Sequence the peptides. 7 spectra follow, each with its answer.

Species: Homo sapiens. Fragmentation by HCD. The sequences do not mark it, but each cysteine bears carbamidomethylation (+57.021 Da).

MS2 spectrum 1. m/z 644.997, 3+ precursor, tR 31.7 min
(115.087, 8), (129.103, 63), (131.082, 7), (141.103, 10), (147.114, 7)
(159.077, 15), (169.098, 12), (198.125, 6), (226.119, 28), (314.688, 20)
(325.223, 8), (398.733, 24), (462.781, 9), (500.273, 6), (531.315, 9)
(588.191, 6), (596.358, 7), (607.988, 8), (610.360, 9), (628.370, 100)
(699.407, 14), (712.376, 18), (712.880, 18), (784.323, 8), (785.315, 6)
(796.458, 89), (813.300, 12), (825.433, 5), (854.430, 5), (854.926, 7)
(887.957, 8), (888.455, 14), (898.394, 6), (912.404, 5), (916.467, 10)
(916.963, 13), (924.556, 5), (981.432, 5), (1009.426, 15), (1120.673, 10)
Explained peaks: 628.370 (y6), 796.458 (y8), 129.103 (y1-H2O), 226.119 (internal PQ), 398.733 (y8++), 314.688 (y6++), 1009.426 (b9), 699.407 (y7), 813.300 (b7), 169.098 (internal AP), 141.103 (internal AP-CO), 1120.673 (y11), 610.360 (y6-H2O), 462.781 (y9++), 531.315 (y5), 325.223 (internal PVK), 147.114 (y1), 596.358 (y12++), 198.125 (internal PQ-CO), 981.432 (a9), 924.556 (y9)
Matches:
1) [+42.0106]-GCPQPCAPVKPAPPSSLK: 90%
Matched intensity: 73%
Source protein: Rhophilin-1 (RHPN1, Q8TCX5)

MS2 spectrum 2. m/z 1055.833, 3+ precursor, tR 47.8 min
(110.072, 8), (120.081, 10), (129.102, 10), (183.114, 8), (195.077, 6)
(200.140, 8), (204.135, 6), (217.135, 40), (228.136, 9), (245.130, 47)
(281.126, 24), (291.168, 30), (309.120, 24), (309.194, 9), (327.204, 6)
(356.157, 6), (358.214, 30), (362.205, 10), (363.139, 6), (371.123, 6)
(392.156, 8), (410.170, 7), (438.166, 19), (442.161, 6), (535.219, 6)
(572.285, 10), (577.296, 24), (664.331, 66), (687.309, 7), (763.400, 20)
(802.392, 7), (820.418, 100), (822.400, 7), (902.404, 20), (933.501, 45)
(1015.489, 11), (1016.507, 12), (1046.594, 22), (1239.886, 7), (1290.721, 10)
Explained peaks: 820.418 (y10), 664.331 (y8), 245.130 (internal PF), 933.501 (y11), 217.135 (internal PF-CO), 358.214 (internal PFL), 291.168 (y3), 577.296 (y7), 1046.594 (y12), 763.400 (y9), 362.205 (y4), 1290.721 (y14), 120.081 (imm. F), 129.102 (y1-H2O), 110.072 (imm. H), 204.135 (y2)
Matches:
1) EDCESPAPEADRPHQRPFLIGVSGGTASGK: 90%
Matched intensity: 67%
Source protein: Uridine-cytidine kinase 1 (UCK1, Q9HA47)

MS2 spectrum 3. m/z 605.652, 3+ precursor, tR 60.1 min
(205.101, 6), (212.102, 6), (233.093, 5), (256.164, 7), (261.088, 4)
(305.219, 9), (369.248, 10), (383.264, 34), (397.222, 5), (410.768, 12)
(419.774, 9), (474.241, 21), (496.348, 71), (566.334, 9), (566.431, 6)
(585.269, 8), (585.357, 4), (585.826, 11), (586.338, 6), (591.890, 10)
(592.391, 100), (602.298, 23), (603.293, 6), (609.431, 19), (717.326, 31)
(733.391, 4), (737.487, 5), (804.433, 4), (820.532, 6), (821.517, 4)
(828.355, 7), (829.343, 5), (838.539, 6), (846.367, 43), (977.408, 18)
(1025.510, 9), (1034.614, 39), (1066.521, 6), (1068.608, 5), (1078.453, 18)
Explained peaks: 846.367 (y7), 717.326 (y6), 602.298 (y5), 474.241 (y4), 977.408 (y8), 1078.453 (y9), 410.768 (b8-H2O++), 369.248 (internal IAAL), 419.774 (b8++), 585.269 (y5-NH3), 828.355 (y7-H2O), 256.164 (internal IAA), 838.539 (b8), 820.532 (b8-H2O), 829.343 (y7-NH3), 821.517 (b8-NH3)
Matches:
1) VIAALLRTMEN[+0.9840]QGNQR: 85%
Matched intensity: 37%
Source protein: Ran-binding protein 6 (RANBP6, O60518)

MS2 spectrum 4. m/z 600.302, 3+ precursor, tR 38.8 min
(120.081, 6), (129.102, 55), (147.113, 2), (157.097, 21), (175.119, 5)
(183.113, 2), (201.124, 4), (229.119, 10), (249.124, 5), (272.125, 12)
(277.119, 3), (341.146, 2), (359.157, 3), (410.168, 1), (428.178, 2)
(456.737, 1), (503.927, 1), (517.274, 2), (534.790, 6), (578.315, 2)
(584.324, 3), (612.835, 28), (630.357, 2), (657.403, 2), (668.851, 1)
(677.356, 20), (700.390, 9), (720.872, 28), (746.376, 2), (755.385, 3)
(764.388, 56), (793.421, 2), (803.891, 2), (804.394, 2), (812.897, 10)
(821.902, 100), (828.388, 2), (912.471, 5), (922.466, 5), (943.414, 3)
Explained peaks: 821.902 (y15++), 764.388 (y14++), 129.102 (a1), 720.872 (y13++), 612.835 (y11++), 157.097 (b1), 677.356 (y12++), 272.125 (b2), 812.897 (b15++), 700.390 (y6), 534.790 (y9++), 120.081 (imm. F), 912.471 (y8), 175.119 (y1), 755.385 (y14-H2O++), 584.324 (y10++), 359.157 (b3), 341.146 (b3-H2O), 804.394 (b15-H2O++ isotope), 428.178 (b4-H2O), 803.891 (b15-H2O++), 456.737 (y8++)
Matches:
1) [+43.0058]-IDSSEGVRPDGFAHIR: 99%
Matched intensity: 88%
Source protein: Collagen alpha-3(VI) chain (COL6A3, P12111)

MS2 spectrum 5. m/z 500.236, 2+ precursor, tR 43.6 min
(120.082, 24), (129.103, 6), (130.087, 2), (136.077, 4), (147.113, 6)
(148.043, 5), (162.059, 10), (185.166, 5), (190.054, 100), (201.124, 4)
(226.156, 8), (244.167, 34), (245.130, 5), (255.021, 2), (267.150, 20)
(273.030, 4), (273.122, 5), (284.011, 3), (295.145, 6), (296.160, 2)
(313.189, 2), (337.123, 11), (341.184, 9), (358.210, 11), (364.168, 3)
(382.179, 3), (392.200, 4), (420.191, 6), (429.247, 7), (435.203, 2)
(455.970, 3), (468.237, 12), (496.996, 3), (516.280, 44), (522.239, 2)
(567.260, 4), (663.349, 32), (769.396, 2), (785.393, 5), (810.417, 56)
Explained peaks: 190.054 (b1), 810.417 (y7), 516.280 (y5), 244.167 (y2), 663.349 (y6), 120.082 (imm. F), 267.150 (internal FF-CO), 468.237 (precursor-CH4SO++), 337.123 (b2), 358.210 (y3), 162.059 (a1), 341.184 (y3-NH3), 226.156 (y2-H2O), 429.247 (y4), 129.103 (y1-H2O), 295.145 (internal FF), 147.113 (y1), 420.191 (b3-CH4SO), 273.122 (internal SAN), 382.179 (internal FFS), 364.168 (internal FFS-H2O), 130.087 (y1-NH3)
Matches:
1) [+42.0106]-M[+15.9949]FFSANPK: 99%
Matched intensity: 87%
Source protein: Regulator of G-protein signaling 1 (RGS1, Q08116)

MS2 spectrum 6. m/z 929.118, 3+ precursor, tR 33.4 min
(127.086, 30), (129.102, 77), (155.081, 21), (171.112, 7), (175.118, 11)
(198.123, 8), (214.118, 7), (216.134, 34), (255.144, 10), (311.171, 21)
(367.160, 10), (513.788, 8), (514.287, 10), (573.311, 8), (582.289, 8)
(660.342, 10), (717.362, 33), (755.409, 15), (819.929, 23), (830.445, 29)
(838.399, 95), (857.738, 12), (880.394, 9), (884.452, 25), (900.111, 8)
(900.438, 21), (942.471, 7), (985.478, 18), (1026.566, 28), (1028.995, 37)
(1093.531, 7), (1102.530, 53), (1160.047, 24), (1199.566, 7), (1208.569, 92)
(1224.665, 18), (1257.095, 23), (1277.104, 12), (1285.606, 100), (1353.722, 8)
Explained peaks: 1285.606 (y26++), 838.399 (y25+++), 1208.569 (y24++), 1102.530 (y22++), 1028.995 (y21++), 216.134 (b2), 717.362 (y9), 127.086 (internal GP-CO), 830.445 (y10), 1026.566 (y12), 884.452 (y18++), 1160.047 (y23++), 1257.095 (y25++), 819.929 (y17++), 900.438 (y27+++ isotope), 155.081 (internal GP), 985.478 (y20++), 1224.665 (y14), 755.409 (y16++), 1277.104 (y26-NH3++), 175.118 (y1), 367.160 (internal GPPD), 514.287 (y12++ isotope), 255.144 (b3-H2O), 660.342 (y8), 880.394 (b16++), 198.123 (b2-H2O), 513.788 (y12++), 900.111 (y27+++), 573.311 (y7), 582.289 (b6), 1199.566 (y24-H2O++), 214.118 (internal AAA), 1093.531 (y22-H2O++), 171.112 (internal LG)
Matches:
1) SKGPPDFSSDEEREPTPVLGSGAAAAGR: 99%
Matched intensity: 87%
Source protein: Lamina-associated polypeptide 2, isoform alpha (TMPO, P42166)

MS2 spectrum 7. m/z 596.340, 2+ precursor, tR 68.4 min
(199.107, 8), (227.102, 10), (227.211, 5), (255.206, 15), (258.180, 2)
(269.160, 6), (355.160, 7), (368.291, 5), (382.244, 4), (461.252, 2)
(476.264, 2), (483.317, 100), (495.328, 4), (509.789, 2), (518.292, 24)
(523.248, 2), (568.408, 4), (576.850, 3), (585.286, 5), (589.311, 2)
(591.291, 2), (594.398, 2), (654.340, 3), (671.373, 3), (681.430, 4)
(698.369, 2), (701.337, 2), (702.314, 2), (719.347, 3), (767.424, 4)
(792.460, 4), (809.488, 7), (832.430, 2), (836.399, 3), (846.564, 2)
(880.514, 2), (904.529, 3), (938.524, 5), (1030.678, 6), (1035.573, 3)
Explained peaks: 518.292 (y9++), 355.160 (internal PEQ), 809.488 (y7), 269.160 (y2), 938.524 (y8), 681.430 (y6), 792.460 (y7-NH3), 495.328 (y4), 382.244 (y3), 1035.573 (y9), 654.340 (internal PEQSVL), 509.789 (y9-NH3++), 461.252 (y8-NH3++), 594.398 (y5)
Matches:
1) [+43.0058]-IPEQSVLLLH: 99%
Matched intensity: 28%
Source protein: Aspartate aminotransferase, mitochondrial (GOT2, P00505)